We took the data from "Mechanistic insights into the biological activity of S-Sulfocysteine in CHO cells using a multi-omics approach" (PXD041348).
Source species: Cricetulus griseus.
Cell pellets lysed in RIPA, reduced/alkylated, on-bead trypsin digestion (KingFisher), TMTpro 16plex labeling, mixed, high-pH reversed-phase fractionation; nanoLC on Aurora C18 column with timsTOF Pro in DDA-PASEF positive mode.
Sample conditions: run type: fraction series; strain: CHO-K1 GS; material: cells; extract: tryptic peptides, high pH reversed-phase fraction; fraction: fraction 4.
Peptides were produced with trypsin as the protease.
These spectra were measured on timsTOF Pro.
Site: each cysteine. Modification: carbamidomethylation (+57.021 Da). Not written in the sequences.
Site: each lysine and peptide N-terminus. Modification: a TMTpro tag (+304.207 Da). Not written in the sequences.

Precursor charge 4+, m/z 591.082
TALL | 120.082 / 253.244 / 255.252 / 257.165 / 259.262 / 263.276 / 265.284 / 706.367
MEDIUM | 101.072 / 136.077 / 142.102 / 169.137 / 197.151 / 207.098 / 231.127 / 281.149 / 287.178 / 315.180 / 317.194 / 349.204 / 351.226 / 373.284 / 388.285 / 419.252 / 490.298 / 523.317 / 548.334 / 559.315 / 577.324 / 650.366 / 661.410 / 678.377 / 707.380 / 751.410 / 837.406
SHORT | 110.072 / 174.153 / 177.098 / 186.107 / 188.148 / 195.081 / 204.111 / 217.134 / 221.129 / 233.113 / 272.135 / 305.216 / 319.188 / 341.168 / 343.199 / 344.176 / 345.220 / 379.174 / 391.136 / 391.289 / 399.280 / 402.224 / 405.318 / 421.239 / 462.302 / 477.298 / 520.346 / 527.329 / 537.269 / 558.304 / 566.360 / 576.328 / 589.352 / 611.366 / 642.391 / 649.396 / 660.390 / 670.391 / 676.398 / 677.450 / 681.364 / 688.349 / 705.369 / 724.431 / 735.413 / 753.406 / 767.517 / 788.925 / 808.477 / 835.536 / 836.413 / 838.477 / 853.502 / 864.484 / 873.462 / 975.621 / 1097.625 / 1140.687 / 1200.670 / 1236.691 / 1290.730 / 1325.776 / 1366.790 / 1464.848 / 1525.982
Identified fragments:
537.269: y4+
650.366: y5+
751.410: y6+
864.484: y7+
419.252: b1+
490.298: b2+
577.324: b3+
706.367: b4+
837.406: b5+
272.135: y2-NH3+
559.315: b3-H2O+
688.349: b4-H2O+
462.302: a2+
120.082: immonium F
Best match: NASEMIDKLTLTFNR - 99%
Chemical formula: C91[13C]14H175N23[15N]4O31S; Matched intensity: 19%; Bond coverage: 9 of 14; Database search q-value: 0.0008; Source protein: ATP synthase subunit gamma (LOC100760824, G3GR61)